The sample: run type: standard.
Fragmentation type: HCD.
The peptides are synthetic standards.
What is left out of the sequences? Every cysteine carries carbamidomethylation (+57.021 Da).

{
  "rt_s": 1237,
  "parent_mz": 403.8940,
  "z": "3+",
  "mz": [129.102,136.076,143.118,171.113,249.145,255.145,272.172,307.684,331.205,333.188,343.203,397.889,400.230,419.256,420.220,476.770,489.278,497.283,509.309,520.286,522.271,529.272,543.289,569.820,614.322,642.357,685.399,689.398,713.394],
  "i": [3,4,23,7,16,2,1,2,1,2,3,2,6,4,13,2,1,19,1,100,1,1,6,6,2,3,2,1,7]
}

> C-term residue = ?
Arginine, R.

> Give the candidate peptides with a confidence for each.
  AVSDRLAPGAPR: 99%

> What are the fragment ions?
a2 = 143.118, b2 = 171.113, y5++ = 249.145, y2-NH3 = 255.145, y2 = 272.172, precursor-H2O+++ = 397.889, y4 = 400.230, y8++ = 419.256, y9++ = 476.770, y5 = 497.283, y10++ = 520.286, b5 = 529.272, y11++ = 569.820, b6 = 642.357, a7 = 685.399, b7 = 713.394

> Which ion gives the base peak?
m/z 520.286 represents y10++, namely the last 10 residues (SDRLAPGAPR), charge 2+.

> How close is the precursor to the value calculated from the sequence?
Calculation gives m/z 403.8948, hence an error of -2.0 ppm.

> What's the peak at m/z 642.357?
What appears at m/z 642.357 is b6, namely the first 6 residues (AVSDRL), charge 1+.

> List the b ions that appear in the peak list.
b2, b5, b6 and b7.